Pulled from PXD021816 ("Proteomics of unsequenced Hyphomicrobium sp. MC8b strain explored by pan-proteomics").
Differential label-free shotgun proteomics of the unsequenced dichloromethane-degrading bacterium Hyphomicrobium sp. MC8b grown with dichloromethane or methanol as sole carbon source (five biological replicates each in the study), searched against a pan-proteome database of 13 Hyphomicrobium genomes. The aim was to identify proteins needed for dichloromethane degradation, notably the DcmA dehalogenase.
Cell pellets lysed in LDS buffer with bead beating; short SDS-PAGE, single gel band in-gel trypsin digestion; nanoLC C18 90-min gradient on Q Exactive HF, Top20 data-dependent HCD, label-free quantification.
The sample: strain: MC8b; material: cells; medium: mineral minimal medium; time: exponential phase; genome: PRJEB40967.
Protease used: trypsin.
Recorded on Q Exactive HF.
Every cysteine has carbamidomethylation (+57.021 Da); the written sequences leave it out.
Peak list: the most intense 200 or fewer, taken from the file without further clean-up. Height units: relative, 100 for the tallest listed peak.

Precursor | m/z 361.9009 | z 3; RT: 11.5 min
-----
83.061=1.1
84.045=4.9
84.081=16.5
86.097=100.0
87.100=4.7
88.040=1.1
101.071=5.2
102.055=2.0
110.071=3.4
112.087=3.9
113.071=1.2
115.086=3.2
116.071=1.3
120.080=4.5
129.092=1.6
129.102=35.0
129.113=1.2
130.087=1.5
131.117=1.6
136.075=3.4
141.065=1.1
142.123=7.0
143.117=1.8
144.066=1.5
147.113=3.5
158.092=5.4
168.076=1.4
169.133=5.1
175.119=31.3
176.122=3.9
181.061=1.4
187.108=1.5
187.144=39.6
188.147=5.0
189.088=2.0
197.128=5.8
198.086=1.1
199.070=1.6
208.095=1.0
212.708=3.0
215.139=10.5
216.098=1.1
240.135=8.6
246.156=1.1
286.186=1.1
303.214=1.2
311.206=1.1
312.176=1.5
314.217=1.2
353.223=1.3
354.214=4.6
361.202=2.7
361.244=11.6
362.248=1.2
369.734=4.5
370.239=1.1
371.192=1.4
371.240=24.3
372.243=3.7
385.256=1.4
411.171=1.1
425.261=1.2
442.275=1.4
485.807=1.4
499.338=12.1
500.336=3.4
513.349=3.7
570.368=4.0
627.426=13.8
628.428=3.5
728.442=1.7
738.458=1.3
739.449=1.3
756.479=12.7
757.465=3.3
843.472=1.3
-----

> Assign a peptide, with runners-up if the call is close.
1) ITLEKKPVR, probability 0.99

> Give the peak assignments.
immonium E-H2O = 84.05, immonium K-NH3 = 84.08, immonium L/I = 86.10, immonium L/I+i = 87.10, immonium E = 102.06, immonium R-NH3 = 112.09, immonium R = 129.11, y1-NH3 = 158.09, y1 = 175.12, y1+i = 176.12, a2 = 187.14, a2+i = 188.15, b2-H2O = 197.13, b2 = 215.14, y5²⁺ = 314.22, y3-NH3 = 354.21, y6-H2O²⁺ = 369.73, y6-H2O²⁺+i = 370.24, y3 = 371.24, y3+i = 372.24, y8²⁺ = 485.81, y4 = 499.34, y4+i = 500.34, y5 = 627.43, y5+i = 628.43, y6-H2O = 738.46, y6-NH3 = 739.45, y6 = 756.48
Another precursor seems to contribute: IQDTGGPIRK, 3+, precursor 362.21. Ions: y1 = 147.11, y2 = 303.21, y4 = 513.35, y5 = 570.37, y7 = 728.44, y8 = 843.47